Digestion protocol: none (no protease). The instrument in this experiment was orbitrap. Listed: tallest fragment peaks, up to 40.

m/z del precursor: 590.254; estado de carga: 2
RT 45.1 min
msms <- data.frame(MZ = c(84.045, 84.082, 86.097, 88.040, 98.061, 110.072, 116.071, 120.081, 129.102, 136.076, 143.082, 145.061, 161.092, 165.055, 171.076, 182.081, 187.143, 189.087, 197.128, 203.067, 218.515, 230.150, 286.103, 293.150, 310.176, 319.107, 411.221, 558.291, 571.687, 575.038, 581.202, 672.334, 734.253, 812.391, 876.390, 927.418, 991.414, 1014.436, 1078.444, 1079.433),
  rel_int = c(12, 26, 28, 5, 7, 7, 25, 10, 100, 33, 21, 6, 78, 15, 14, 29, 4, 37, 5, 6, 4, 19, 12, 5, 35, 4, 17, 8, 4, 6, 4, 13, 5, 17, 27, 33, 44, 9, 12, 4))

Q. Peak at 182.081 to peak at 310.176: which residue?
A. Between the peaks lies a gap of 128.095, matching lysine (K), for which the residue mass is 128.095.

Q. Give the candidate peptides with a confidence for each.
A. TSDGM[Oxidation]NFTKY
P(correct): 0.99

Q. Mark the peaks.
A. 182.081 (y1 +Y) | 310.176 (y2 +K) | 411.221 (y3 +T) | 558.291 (y4 +F) | 672.334 (y5 +N) | 876.390 (y7 +GM[Oxidation]) | 991.414 (y8 +D) | 1078.444 (y9 +S) | 189.087 (b2 +TS) | 293.150 (y2-NH3) | 812.391 (y7-CH4SO) | 927.418 (y8-CH4SO) | 171.076 (b2-H2O) | 286.103 (b3-H2O) | 161.092 (a2) | 203.067 (internal-SD) | 230.150 (internal-TK) | 319.107 (internal-GM[Oxidation]N) | 84.082 (K-NH3 immonium) | 88.040 (D immonium) | 120.081 (F immonium) | 136.076 (Y immonium)

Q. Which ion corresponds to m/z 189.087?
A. m/z 189.087: b2, the first 2 residues (TS), charge 1+.

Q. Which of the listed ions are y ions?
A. y1, y2, y3, y4, y5, y7, y8 and y9.

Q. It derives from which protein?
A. Protein prune homolog 2 (PRUNE2, Q8WUY3), residues 1446 to 1455.